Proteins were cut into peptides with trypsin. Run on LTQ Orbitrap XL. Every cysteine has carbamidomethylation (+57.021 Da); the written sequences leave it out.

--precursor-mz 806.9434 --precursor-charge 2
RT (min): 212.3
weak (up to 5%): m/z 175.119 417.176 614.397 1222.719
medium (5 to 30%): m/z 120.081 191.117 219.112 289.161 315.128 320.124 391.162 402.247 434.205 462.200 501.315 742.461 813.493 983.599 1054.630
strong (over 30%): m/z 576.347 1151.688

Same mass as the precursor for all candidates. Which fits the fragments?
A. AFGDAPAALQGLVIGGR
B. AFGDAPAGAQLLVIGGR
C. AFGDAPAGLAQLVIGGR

Candidate C, AFGDAPAGLAQLVIGGR. How many b and y ions does each candidate match? 13 for A, 13 for B and 15 for C.

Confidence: almost certain, 99%
Explained peaks: 175.12 (y1), 289.16 (y3), 402.25 (y4), 501.32 (y5), 614.40 (y6), 742.46 (y7), 813.49 (y8), 983.60 (y10), 1054.63 (y11), 1151.69 (y12), 576.35 (y12^2), 1222.72 (y13), 219.11 (b2), 391.16 (b4), 462.20 (b5), 191.12 (a2), 434.21 (a5), 320.12 (int. FGD), 120.08 (immonium F)